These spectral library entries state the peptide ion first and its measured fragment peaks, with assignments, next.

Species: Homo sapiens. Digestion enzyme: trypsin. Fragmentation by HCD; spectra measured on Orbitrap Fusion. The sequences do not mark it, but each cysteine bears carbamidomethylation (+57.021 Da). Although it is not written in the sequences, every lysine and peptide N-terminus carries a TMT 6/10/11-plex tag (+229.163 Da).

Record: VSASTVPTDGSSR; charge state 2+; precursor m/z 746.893
158.092[50] <y1-17>
173.148[82]
175.119[274] <y1>
176.159[37]
186.153[71]
188.159[66]
226.256[99]
226.289[63]
230.169[878] <whole tag>
245.124[52] <y2-17>
248.180[42]
273.212[37]
301.204[38]
301.242[177] <a1>
329.237[186] <b1>
358.227[48]
371.164[46]
376.273[92]
388.190[60] <y4-18>
389.175[47] <y4-17>
406.203[999] <y4>
416.269[117] <b2>
473.255[109]
475.226[49]
487.310[94] <b3>
504.207[60] <y5-17>
521.229[200] <y5>
574.337[125] <b4>
618.324[254]
631.345[51]
647.392[44] <a5>
657.377[102] <b5-18>
675.385[351] <b5>
697.401[38]
702.305[63] <y7-17>
718.366[48]
719.339[185] <y7>
724.890[44]
728.392[59]
730.427[42]
731.397[122]
737.887[70] <precursor-18^2+>
738.389[75] <precursor-17^2+>
756.445[106] <b6-18>
774.454[218] <b6>
818.407[43] <y8>
920.472[42]
972.543[37] <b8>
1006.483[48] <y10>
1019.564[72]
1087.577[102] <b9>
1134.586[58]
1164.549[153] <y12>
1165.538[101]
1263.634[72]
1306.657[40]
1307.668[50]
1318.658[46] <b12>
1319.675[64]
1333.697[61]
1334.679[134]
1335.675[195]
1337.683[248]
1339.658[92]
Match confidence: near certain

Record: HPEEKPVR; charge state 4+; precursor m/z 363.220
158.092[52] <y1-17>
162.124[24]
169.133[56] <int(PV-28)>
169.619[25]
170.121[652]
173.150[74]
175.119[333] <y1>
175.157[59]
176.160[84]
184.119[127] <b1^2+>
186.124[28] <y3^2+>
186.151[19]
188.160[32]
197.128[35] <int(PV)>
199.108[180] <int(PE-28)>
202.085[20]
213.110[19]
226.260[91]
227.102[94] <int(PE)>
228.109[24]
229.189[23]
230.170[999] <whole tag>
248.179[123]
283.169[49]
297.166[51] <b3^2+>
338.228[50]
339.234[280] <a1>
345.190[19]
354.213[77] <y3-17>
355.880[20]
356.151[32]
357.202[56]
360.549[36] <b5^3+>
366.221[23]
367.228[428] <b1>
371.239[176] <y3>
371.734[85]
376.276[55]
400.561[38]
418.910[19]
420.271[56] <y5-18^2+>
428.774[27]
429.273[296] <y5^2+>
430.577[28]
431.251[21]
450.921[31]
451.256[35]
478.228[34]
484.792[123] <y6-18^2+>
487.307[68] <int(EK)>
493.795[642] <y6^2+>
493.887[31]
542.319[158] <y7^2+>
598.338[31]
616.344[55]
699.399[25]
700.413[29]
784.501[24]
811.448[20]
812.457[45]
829.450[57]
830.464[39]
926.514[21]
1293.019[23]
Match confidence: very likely

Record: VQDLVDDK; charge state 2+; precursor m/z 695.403
120.080[79]
133.043[28]
136.075[132]
141.102[27]
155.081[27]
156.076[25]
158.092[32]
169.097[24]
173.149[53]
175.119[111]
175.156[55]
176.160[72]
183.149[177]
186.153[30]
188.159[57]
211.145[41]
226.276[91]
229.167[34]
230.170[999] <whole tag>
248.180[186]
253.129[31]
272.071[33]
273.211[29]
301.243[204] <a1>
317.202[30]
329.238[184] <b1>
340.186[31]
358.229[29]
369.123[25]
376.275[407] <y1>
447.235[25]
457.296[107] <b2>
474.329[25]
491.304[184] <y2>
518.266[75]
572.322[357] <b3>
606.328[115] <y3>
614.881[37]
629.391[40]
630.873[26]
633.299[35]
642.405[96]
659.393[37]
662.871[28]
685.405[116] <b4>
705.398[67] <y4>
780.355[79]
784.467[81] <b5>
818.480[127] <y5>
899.506[120] <b6>
909.401[90]
933.512[65] <y6>
1014.531[126] <b7>
1022.488[41]
1032.545[41]
1044.531[32] <y7-17>
1061.569[68] <y7>
1160.637[63]
1214.669[35]
1215.653[51]
1217.663[41]
1231.677[89]
1232.669[223]
1235.682[136]
Match confidence: near certain

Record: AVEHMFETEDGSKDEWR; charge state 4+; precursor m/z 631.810
120.081[136] <immonium F>
158.092[39] <y1-17>
159.092[53] <immonium W>
175.119[141] <y1>
187.616[27]
193.109[24]
203.102[31]
226.255[78]
226.287[67]
230.170[145] <whole tag>
232.140[67]
249.125[38] <int(FE-28)>
251.122[80] <int(MF-28)>
273.211[33] <a1>
277.118[43] <int(FE)>
279.117[32] <int(MF)>
301.206[72] <b1>
310.690[24]
311.698[25]
319.696[106]
333.190[29]
333.692[663] <b4^2+>
361.198[227] <y2>
372.281[34] <a2>
376.280[37]
399.212[81] <b5^2+>
400.277[183] <b2>
468.263[28]
472.747[45] <b6^2+>
490.242[131] <y3>
501.324[123] <a3>
525.280[25] <y6^2+>
528.317[37]
529.318[999] <b3>
537.268[40] <b7^2+>
553.288[28]
553.793[284] <y7^2+>
605.272[24] <y4>
611.305[63] <y8^2+>
617.345[38] <int(DGSK)>
638.377[100]
666.378[287] <b4>
675.830[43] <y9^2+>
726.352[178] <y10^2+>
781.868[42]
790.877[114] <y11^2+>
797.415[30] <b5>
848.452[29]
855.399[37] <y12-18^2+>
864.407[194] <y12^2+>
929.930[47] <y13^2+>
930.428[75] <y13^2+ isotope>
951.457[35]
962.487[28]
1030.576[40]
1091.505[32]
1105.576[24]
1106.592[28] <y7>
1107.562[37]
1220.547[28]
1553.630[25]
1570.685[32]
1572.688[33]
1573.667[36]
Match confidence: near certain

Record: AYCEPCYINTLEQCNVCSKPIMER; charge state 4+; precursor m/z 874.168
133.043[84] <immonium C(cam)>
136.075[988] <immonium Y>
167.081[107]
175.118[208] <y1>
187.143[52] <int(TL-28)>
188.103[38] <int(NT-28)>
198.087[69] <int(NT-18)>
199.071[42]
215.139[45] <int(TL)>
216.098[119] <int(NT)>
230.095[160] <int(PC-28)>
230.170[249] <whole tag>
249.159[61]
258.089[145] <int(PC)>
301.208[94] <b1>
304.162[44] <y2>
311.171[62] <int(INT-18)>
312.653[43]
329.182[54] <int(INT)>
331.671[42]
377.175[58]
421.152[71] <int(PCY)>
435.200[59] <y3>
460.211[42]
464.269[178] <b2>
481.297[54]
533.290[88]
545.318[46] <y7^2+>
596.309[67] <a3>
624.300[275] <b3>
625.320[144]
625.834[44]
645.337[287] <y5>
674.868[42] <y9^2+>
725.348[195] <a4>
731.886[77] <y10^2+>
732.398[46]
752.343[38]
753.342[999] <b4>
811.904[138] <y11^2+>
850.395[56] <b5>
867.422[110] <y12-17^2+>
875.933[144] <y12^2+>
919.417[326]
931.452[45] <y13-18^2+>
931.945[63] <y13-17^2+>
940.455[234] <y13^2+>
982.431[140] <a6>
996.999[144] <y14^2+>
1010.426[433] <b6>
1047.522[106] <y15^2+>
1089.641[48] <y7>
1095.551[46]
1096.034[124] <y16-17^2+>
1104.546[199] <y16^2+>
1145.494[130] <a7>
1152.574[36] <y17-17^2+>
1161.087[54] <y17^2+>
1173.490[230] <b7>
1249.655[129] <y8>
1286.566[74] <b8>
1348.713[50] <y9>
1462.772[66] <y10>
1622.809[60] <y11>
Match confidence: near certain

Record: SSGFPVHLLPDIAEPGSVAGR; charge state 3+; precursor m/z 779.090
120.081[35] <immonium F>
158.092[19] <y1-17>
166.060[16]
169.132[18]
175.119[62] <y1>
185.092[17] <int(PD-28)>
213.086[74] <int(PD)>
223.155[52] <int(HL-28)>
226.270[59]
230.170[41] <whole tag>
232.140[16] <y2>
242.112[24] <int(PGS)>
248.182[18]
251.149[67] <int(HL)>
303.176[21] <y3>
313.187[15]
317.200[20] <b1>
326.170[56] <int(LPD)>
334.189[17] <int(PVH)>
341.182[20] <int(PGSV)>
346.221[57]
353.191[109]
359.214[14]
376.278[15]
397.206[32] <int(PDIA)>
402.247[16] <y4>
404.236[16] <b2>
412.218[23] <int(PGSVA)>
440.253[22]
449.259[30]
457.180[15]
457.257[180]
461.252[69] <b3>
470.750[24]
471.254[490] <b7^2+>
486.266[16]
513.798[17]
526.246[31] <int(PDIAE)>
527.796[101] <b8^2+>
580.327[76] <a4>
583.315[29]
584.335[23] <b9^2+>
607.326[15]
608.322[471] <b4>
626.326[66] <y7-17>
643.350[355] <y7>
705.375[118] <b5>
772.394[40] <y8>
776.448[213] <a6>
803.441[49]
804.443[999] <b6>
805.637[15]
843.427[75] <y9>
913.514[32]
941.500[55] <b7>
956.515[228] <y10>
1054.558[26]
1071.534[54] <y11>
1150.582[23] <y12-18>
1151.569[20] <y12-17>
1168.591[610] <y12>
1170.581[42]
1281.677[123] <y13>
1394.754[56] <y14>
Match confidence: near certain